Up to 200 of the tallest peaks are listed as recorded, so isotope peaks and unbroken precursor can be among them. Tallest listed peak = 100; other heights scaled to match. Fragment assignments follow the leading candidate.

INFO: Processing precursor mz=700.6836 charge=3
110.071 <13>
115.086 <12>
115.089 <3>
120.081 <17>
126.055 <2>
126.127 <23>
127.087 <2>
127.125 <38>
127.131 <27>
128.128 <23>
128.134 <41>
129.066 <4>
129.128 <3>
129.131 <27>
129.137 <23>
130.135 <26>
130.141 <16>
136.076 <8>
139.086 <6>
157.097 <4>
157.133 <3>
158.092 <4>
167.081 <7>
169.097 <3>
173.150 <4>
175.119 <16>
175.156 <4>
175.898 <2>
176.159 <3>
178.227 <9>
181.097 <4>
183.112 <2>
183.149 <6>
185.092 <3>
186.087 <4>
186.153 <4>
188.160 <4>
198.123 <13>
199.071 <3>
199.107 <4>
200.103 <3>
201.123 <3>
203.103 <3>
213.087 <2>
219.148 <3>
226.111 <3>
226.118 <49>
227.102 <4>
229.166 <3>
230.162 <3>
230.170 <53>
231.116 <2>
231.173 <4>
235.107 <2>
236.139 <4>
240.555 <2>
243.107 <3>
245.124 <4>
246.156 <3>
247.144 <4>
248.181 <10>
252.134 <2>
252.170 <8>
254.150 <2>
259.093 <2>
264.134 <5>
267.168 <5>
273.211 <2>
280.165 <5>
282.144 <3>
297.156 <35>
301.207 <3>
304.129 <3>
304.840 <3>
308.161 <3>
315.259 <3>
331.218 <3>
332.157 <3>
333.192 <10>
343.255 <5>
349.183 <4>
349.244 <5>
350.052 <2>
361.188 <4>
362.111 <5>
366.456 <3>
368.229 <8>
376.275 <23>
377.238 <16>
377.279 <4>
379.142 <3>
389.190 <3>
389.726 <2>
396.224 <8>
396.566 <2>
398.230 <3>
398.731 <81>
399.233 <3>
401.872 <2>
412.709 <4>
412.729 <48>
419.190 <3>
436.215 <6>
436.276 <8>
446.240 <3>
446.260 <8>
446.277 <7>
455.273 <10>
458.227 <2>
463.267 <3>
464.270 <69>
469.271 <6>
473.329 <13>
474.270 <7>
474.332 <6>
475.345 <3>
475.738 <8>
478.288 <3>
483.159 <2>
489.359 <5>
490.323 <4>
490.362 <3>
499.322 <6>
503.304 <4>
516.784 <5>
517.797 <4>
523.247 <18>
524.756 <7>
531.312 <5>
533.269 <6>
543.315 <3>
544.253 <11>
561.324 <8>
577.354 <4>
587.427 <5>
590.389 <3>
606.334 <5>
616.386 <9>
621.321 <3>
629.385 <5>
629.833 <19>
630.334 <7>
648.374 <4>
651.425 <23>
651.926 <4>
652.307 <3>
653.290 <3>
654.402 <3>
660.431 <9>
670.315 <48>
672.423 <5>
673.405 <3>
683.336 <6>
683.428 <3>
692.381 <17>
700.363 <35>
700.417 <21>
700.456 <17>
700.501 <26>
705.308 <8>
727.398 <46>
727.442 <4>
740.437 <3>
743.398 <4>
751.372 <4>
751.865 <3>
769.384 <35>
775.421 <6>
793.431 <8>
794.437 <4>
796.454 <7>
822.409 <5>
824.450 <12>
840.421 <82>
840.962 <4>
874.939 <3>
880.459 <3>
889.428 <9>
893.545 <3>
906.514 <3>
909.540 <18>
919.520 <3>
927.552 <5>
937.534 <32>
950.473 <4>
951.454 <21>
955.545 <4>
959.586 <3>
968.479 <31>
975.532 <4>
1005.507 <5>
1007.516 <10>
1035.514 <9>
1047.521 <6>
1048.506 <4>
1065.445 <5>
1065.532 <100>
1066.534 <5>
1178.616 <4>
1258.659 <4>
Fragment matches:
  175.119 y_1
  349.183 y_3
  436.215 y_4
  523.247 y_5
  670.315 y_6
  769.384 y_7
  840.421 y_8
  968.479 y_9
  1065.532 y_10
  533.269 y_10++
  1178.616 y_11
  377.238 b_1
  464.270 b_2
  561.324 b_3
  1035.514 b_7
  158.092 y_1-NH3
  245.124 y_2-NH3
  332.157 y_3-NH3
  419.190 y_4-NH3
  652.307 y_6-H2O
  653.290 y_6-NH3
  751.372 y_7-H2O
  822.409 y_8-H2O
  950.473 y_9-H2O
  951.454 y_9-NH3
  475.738 y_9-H2O++
  1047.521 y_10-H2O
  1048.506 y_10-NH3
  524.756 y_10-NH3++
  446.260 b_2-H2O
  543.315 b_3-H2O
  727.398 b_5-H3PO4
  824.450 b_6-H3PO4
  937.534 b_7-H3PO4
  349.244 a_1
  436.276 a_2
  1007.516 a_7
  157.097 int(SP-CO)
  167.081 int(SP-H2O)
  185.092 int(SP)
  198.123 int(PQ-CO)
  200.103 int(QA)
  219.148 int(VF-CO)
  226.118 int(PQ)
  235.107 int(FS)
  247.144 int(VF)
  264.134 int(SPP-H2O)
  282.144 int(SPP)
  297.156 int(PQA)
  362.111 int(PPS[+79.9663])
  396.224 int(PQAV)
  446.240 int(QAVF)
  120.081 imm F
  230.170 cleaved tag
  126.127 reporter
  127.125 reporter
  127.131 reporter
  128.128 reporter
  128.134 reporter
  129.128 reporter
  129.131 reporter
  129.137 reporter
  130.135 reporter
  130.141 reporter
  231.173 cleaved tag M+1
  1066.534 y_10 M+1
Candidate peptides:
1. [+229.1629]-FSPPS[+79.9663]PLPQAVFSSSSR, 0.99
Modified residues: a TMT 6/10/11-plex tag on the N-terminus and phosphorylation on S5 | Elemental formula: C89[13C]4H144N22[15N]O30P | Precursor mass error: -0.1 ppm | Share of listed intensity explained: 56% | Order taken from the database: P4-P6

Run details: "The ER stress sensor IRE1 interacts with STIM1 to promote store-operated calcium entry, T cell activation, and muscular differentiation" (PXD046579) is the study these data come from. Taxon: Mus musculus. Recorded for this sample: strain: mouse embryonic fibroblasts; material: cells; medium: 25 mM glucose medium; extract: Fe-NTA phosphopeptide enrichment; mixed genotypes: IRE1 knockout and IRE1 knockout with IRE1-HA re-expression. The proteins were cleaved with trypsin. Which instrument and fragmentation? Orbitrap Fusion Lumos and HCD.